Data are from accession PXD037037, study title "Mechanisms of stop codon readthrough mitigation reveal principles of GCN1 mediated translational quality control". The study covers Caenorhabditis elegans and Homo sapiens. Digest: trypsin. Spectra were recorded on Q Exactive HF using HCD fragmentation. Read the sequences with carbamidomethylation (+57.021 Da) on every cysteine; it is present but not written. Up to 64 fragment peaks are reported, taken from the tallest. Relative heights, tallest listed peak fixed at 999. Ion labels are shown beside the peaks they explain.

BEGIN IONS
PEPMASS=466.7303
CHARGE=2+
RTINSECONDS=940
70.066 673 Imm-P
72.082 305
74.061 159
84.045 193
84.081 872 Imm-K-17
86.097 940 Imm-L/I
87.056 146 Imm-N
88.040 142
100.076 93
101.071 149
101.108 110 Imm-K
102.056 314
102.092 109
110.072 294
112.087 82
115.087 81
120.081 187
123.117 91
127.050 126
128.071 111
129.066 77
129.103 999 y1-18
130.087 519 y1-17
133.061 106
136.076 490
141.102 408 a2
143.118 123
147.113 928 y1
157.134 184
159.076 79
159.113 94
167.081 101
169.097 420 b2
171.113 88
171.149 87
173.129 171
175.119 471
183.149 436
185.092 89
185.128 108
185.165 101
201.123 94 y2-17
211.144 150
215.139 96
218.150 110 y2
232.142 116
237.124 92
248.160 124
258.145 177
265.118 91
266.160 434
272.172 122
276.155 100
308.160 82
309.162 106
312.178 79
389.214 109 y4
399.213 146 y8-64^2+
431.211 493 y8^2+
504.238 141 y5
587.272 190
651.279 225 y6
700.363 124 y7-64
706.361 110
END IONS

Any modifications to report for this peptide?
Yes. Reportable: oxidation on M4 and deamidation on N5.

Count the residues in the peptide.
Peptide length = 9 residues.

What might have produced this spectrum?
1) APIM(+15.99)N(+0.98)GNAK (secure, 98%)

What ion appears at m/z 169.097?
The peak at m/z 169.097 is the ion b2, which here means the first 2 residues (AP), charge 1+.

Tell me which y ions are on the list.
y1, y2, y4, y5, y6 and y8.

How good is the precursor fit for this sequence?
The calculated m/z equals 466.7289; accordingly, the error equals +2.9 ppm.

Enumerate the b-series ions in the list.
b2.